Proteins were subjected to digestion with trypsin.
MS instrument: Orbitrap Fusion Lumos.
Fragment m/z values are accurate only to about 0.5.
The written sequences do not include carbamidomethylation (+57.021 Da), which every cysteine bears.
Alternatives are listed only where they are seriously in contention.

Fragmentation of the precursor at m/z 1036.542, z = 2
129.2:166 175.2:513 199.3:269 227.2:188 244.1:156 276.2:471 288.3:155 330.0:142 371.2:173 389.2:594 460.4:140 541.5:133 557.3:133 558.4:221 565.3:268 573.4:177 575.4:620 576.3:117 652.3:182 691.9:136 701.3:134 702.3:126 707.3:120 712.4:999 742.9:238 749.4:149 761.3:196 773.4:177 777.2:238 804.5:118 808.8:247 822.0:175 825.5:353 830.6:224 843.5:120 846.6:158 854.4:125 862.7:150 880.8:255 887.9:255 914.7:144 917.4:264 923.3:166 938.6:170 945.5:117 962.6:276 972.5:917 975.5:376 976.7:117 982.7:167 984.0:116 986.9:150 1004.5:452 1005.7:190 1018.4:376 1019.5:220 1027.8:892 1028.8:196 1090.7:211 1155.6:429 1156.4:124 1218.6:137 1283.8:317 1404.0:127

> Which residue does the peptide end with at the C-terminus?
Arginine, written R.

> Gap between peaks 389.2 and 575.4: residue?
The observed gap, 186.2, agrees with the residue mass of tryptophan (W), 186.1.

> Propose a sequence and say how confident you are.
1. LLADQQGQQQHLHWLTR: confident, 99%

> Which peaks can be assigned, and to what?
y1 175.2; a2 199.3; b2 227.2; y2 276.2; y3-H2O 371.2; y3 389.2; y4-NH3 558.4; y4 575.4; y4 iso1 576.3; b6-NH3 652.3; y5 712.4; b13²⁺ 749.4; y6 825.5; y13²⁺ 830.6; b8 854.4; y14²⁺ 887.9; y7-NH3 945.5; y7 962.6; b9 982.7; parent-H2O²⁺ 1027.8; y8 1090.7; y9 1218.6

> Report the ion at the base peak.
m/z 712.4 corresponds to y5, i.e. the last 5 residues (HWLTR), charge 1+.

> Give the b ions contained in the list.
b2, b8, b9 and b13.